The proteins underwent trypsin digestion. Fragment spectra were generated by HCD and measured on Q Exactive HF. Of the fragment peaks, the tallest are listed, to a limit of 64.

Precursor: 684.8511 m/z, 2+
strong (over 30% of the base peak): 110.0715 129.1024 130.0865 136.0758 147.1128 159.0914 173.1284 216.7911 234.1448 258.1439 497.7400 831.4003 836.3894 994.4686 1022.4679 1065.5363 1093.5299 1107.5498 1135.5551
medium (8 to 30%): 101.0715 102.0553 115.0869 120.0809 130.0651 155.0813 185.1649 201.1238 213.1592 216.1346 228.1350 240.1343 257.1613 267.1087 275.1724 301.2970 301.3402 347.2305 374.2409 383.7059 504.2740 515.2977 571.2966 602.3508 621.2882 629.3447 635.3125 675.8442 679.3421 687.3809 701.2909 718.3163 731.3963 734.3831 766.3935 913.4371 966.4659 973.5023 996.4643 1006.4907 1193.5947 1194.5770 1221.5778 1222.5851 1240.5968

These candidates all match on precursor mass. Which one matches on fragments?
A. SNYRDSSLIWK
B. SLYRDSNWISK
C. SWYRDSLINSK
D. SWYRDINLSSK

Final answer: B, SLYRDSNWISK. Matching b and y ions: 2 for A, 10 for B, 4 for C and 4 for D.

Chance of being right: 0.99
Peak annotations: 129.1024 -> y1-H2O, 130.0865 -> y1-NH3, 136.0758 -> imm Y, 147.1128 -> y1, 159.0914 -> imm W, 173.1284 -> a2, 201.1238 -> b2, 216.1346 -> y2-H2O, 234.1448 -> y2, 347.2305 -> y3, 515.2977 -> y4-H2O, 629.3447 -> y5-H2O, 635.3125 -> b5, 675.8442 -> p-H2O++, 734.3831 -> y6, 831.4003 -> y7-H2O, 836.3894 -> b7, 994.4686 -> a8, 1022.4679 -> b8, 1135.5551 -> b9, 1222.5851 -> b10